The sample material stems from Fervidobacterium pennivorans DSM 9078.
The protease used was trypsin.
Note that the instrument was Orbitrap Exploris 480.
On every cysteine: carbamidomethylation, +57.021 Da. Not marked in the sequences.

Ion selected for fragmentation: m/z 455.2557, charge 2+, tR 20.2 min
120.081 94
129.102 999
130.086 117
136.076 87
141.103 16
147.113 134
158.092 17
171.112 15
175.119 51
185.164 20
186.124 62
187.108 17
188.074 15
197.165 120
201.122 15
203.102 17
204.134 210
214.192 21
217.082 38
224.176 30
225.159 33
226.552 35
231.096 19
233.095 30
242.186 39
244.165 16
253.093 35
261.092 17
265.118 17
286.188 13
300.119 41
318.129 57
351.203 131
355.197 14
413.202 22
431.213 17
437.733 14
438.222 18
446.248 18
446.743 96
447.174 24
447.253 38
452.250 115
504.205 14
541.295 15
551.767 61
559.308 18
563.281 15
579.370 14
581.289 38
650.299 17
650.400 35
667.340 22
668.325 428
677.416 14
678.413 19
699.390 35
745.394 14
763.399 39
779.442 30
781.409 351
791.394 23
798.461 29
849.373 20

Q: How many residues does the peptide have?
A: Peptide length = 8 residues.

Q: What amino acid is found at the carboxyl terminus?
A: Lysine (K).

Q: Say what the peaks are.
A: {"120.081": "imm. F", "129.102": "y1-H2O", "130.086": "y1-NH3", "147.113": "y1", "186.124": "y2-H2O", "187.108": "y2-NH3", "201.122": "internal-LS", "203.102": "internal-ET-CO", "204.134": "y2", "214.192": "a2", "217.082": "internal-SE", "224.176": "b2-H2O", "225.159": "b2-NH3", "231.096": "internal-ET", "242.186": "b2", "300.119": "internal-SET-H2O", "318.129": "internal-SET", "351.203": "y3", "431.213": "internal-LSET", "446.248": "precursor-H2O^2+", "446.743": "precursor-NH3^2+", "452.250": "y4", "541.295": "b5-H2O", "559.308": "b5", "563.281": "y5-H2O", "581.289": "y5", "668.325": "y6", "745.394": "b7-H2O", "763.399": "b7", "781.409": "y7"}

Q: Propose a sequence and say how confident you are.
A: KLSETFGK [99%]